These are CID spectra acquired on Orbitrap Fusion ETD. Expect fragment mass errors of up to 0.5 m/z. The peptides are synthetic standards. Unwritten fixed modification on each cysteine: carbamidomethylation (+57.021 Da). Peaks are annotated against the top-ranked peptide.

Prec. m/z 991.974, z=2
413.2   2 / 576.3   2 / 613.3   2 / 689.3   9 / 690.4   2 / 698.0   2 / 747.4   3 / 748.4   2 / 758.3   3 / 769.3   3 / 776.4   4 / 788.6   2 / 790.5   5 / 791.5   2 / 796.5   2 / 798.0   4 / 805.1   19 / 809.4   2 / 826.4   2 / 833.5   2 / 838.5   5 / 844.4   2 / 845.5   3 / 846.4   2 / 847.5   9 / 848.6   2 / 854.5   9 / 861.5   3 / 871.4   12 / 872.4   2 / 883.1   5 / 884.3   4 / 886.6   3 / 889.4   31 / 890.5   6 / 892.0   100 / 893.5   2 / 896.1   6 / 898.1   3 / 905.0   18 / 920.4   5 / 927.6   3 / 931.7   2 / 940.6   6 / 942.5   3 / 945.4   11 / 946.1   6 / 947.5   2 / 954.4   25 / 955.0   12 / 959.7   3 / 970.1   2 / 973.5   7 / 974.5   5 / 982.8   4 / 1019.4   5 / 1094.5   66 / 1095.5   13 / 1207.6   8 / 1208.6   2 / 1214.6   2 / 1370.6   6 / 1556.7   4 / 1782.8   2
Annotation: y7 = 769.3; y10 = 1094.5; y11 = 1207.6; y12 = 1370.6; y14 = 1556.7; y16^2 = 892.0; y17^2 = 942.5; b6 = 613.3; b7 = 776.4; b8 = 889.4; b11 = 1214.6; b15^2 = 847.5; b16^2 = 905.0; b17^2 = 954.4; b7-18 = 758.3; b8-18 = 871.4; b17-18^2 = 945.4; a8 = 861.5; b8-18 M+1 = 872.4; b8 M+1 = 890.5; y10 M+1 = 1095.5; y11 M+1 = 1208.6
Ranked matches: {"VTPEGEYIPLDHQDVDVG": "confident"}
Modifications: none; Chemical formula: C87H131N21O32; Explained intensity: 66%; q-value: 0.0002; Peptide ends: one end was not made by the enzyme